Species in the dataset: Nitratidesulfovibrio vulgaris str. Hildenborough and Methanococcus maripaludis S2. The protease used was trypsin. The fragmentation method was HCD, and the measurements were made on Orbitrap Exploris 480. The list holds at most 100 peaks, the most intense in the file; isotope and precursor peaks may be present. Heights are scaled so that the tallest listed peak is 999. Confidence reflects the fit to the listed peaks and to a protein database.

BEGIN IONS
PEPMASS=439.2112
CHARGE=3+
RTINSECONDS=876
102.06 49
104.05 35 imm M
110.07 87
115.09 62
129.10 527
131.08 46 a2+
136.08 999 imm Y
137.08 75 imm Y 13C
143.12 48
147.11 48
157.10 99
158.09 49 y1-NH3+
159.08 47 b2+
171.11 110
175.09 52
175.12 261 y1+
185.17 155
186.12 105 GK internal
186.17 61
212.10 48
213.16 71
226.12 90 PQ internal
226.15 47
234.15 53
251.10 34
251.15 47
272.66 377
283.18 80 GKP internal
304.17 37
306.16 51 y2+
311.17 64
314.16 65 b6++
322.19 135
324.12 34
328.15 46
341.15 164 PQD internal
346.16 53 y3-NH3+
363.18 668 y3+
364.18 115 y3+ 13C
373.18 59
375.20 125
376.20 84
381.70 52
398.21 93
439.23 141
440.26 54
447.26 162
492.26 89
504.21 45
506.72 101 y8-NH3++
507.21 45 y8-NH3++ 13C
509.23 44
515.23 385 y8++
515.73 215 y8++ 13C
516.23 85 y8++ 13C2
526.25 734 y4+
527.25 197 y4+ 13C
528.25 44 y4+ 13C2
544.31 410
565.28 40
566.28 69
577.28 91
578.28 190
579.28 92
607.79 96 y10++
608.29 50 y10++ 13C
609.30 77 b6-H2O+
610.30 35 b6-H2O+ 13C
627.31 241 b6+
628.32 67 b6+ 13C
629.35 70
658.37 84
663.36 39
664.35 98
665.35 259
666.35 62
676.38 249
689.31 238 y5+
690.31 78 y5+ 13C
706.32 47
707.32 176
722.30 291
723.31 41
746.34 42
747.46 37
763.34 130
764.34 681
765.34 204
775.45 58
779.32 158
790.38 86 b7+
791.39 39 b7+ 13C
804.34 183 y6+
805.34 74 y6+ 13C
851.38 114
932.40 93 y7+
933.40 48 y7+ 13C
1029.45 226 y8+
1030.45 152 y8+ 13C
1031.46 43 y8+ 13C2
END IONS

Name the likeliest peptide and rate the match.
TGKPQDYYGMR - near certain

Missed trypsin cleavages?
Missed cleavages: none.

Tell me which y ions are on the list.
y1, y2, y3, y4, y5, y6, y7, y8 and y10.